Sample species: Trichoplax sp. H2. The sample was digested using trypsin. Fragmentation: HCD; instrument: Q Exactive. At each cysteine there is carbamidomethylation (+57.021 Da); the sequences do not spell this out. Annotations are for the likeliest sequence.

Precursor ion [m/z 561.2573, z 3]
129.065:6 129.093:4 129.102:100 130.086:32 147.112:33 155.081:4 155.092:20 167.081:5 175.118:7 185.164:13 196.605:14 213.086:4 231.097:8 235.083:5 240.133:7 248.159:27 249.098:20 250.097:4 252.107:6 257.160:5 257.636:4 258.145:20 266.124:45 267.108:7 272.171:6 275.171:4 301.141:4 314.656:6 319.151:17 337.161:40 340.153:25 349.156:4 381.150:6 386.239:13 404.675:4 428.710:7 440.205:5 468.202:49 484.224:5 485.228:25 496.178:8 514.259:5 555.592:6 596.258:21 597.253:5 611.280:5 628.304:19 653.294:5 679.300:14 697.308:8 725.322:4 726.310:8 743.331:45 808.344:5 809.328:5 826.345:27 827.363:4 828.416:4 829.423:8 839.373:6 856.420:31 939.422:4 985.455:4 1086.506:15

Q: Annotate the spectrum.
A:
y1	147.112
y2	248.159
y4	514.259
y4²⁺	257.636
y5	628.304
y5²⁺	314.656
y6	743.331
y7	856.420
y7²⁺	428.710
y8	985.455
y9	1086.506
b2	266.124
b3	337.161
b4	468.202
b5	596.258
b6	697.308
b6²⁺	349.156
b7	826.345
b8	939.422
b11²⁺	653.294
y1-H2O	129.102
y1-NH3	130.086
y5-NH3	611.280
y6-H2O	725.322
y6-NH3	726.310
y8-H2O²⁺	484.224
b2-NH3	249.098
b3-H2O	319.151
b6-H2O	679.300
b6-H2O²⁺	340.153
b7-H2O	808.344
b7-NH3	809.328
b7-H2O²⁺	404.675
a4	440.205
int(TE-H2O)	213.086
int(TE)	231.097
int(NH)	252.107
int(HE)	267.108
int(NHE)	381.150
int(DNHE)	496.178

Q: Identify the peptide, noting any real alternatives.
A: HQAMQTEIDNHETK
Confidence: 99%
Close rivals: none in contention